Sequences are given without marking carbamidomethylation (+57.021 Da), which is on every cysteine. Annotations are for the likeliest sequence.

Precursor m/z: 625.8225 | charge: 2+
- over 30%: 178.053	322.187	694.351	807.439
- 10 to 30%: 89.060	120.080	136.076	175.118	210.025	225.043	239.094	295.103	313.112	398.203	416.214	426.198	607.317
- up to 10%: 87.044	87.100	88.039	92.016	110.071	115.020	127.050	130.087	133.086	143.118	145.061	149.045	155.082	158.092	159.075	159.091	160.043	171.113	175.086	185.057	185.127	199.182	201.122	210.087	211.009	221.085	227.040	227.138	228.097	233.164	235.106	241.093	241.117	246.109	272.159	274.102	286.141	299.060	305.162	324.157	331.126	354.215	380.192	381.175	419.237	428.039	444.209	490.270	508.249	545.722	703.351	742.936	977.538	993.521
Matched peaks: y1 +R 175.12, y2 +F 322.19, y4 +AD 508.25, y5 +V 607.32, y6 +S 694.35, y7 +L 807.44, y9 +GL 977.54, b3 +N[Deamidated]GT 274.10, b4 +G 331.13, b5 +L 444.21, y1-NH3 158.09, y2-NH3 305.16, b4-H2O 313.11, b5-H2O 426.20, a1 88.04, a2 145.06, a3 246.11, a5 416.21, internal-GL-CO 143.12, internal-GT 159.08, internal-GL 171.11, internal-LS 201.12, internal-TGL 272.16, internal-VAD 286.14, imm. F 120.08
Likeliest peptide: N[Deamidated]GTGLLSVADFR
Certainty: 0.98
Mass error: +0.1 ppm
Matched intensity: 56%
Bonds covered: 8 of 11
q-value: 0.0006
Source protein: EF-hand calcium-binding domain-containing protein 6 (Efcab6, Q6P1E8)
Position in protein: 1464-1475
Protein's organism: Mus musculus
Neutral mass: 1249.630 Da

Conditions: Sample from Mus musculus. The digesting enzyme was trypsin. The peptides were measured on Q Exactive HF. Note that fragments of known charge are reported as if singly charged.